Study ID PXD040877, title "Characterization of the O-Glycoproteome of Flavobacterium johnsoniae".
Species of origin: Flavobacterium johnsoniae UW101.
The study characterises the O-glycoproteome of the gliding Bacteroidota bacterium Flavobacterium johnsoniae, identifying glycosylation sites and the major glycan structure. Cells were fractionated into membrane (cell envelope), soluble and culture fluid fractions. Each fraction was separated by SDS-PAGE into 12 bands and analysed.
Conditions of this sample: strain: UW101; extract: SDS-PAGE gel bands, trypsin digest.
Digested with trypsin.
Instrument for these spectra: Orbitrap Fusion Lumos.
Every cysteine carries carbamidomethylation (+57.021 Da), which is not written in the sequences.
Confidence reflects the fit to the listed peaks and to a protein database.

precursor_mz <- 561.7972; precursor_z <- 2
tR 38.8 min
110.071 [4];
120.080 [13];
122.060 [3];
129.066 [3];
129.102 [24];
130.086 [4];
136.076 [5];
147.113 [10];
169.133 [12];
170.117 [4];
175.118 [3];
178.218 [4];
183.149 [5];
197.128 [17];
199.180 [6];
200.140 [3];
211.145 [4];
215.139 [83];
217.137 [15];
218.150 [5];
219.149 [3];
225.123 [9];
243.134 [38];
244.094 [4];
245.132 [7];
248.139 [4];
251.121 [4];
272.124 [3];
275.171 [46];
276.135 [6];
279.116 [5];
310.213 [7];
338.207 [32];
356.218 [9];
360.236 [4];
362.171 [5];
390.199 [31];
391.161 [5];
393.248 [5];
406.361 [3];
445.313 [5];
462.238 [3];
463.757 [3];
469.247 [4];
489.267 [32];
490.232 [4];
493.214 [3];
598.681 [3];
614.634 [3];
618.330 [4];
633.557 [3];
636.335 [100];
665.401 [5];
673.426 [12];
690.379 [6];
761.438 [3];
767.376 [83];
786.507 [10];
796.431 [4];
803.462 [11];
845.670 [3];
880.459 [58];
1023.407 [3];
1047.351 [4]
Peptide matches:
1) ELLMFVDGAK (confident, 99%)
Mods: none
Chemical formula: C51H83N11O15S
Precursor error: +0.7 ppm
Share of listed intensity explained: 77%
Cleavages seen: 8 of 9
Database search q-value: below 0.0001
Source protein: DUF4252 domain-containing protein (Fjoh_0096, A5FNT4)
Organism: Flavobacterium johnsoniae
Observed mass: 1121.580 Da
Order not fixed by the main ion series: E1-L2
Peak assignments: 147.113: y1 +K; 218.150: y2 +A; 275.171: y3 +G; 390.199: y4 +D; 489.267: y5 +V; 636.335: y6 +F; 767.376: y7 +M; 880.459: y8 +L; 243.134: b2 +EL; 356.218: b3 +L; 129.102: y1-H2O; 130.086: y1-NH3; 200.140: y2-H2O; 618.330: y6-H2O; 225.123: b2-H2O; 338.207: b3-H2O; 469.247: b4-H2O; 215.139: a2; 129.066: internal GA; 217.137: internal LM-CO; 244.094: internal DGA; 245.132: internal LM; 251.121: internal MF-CO; 272.124: internal VDG; 279.116: internal MF; 362.171: internal FVD; 493.214: internal MFVD; 120.080: immonium F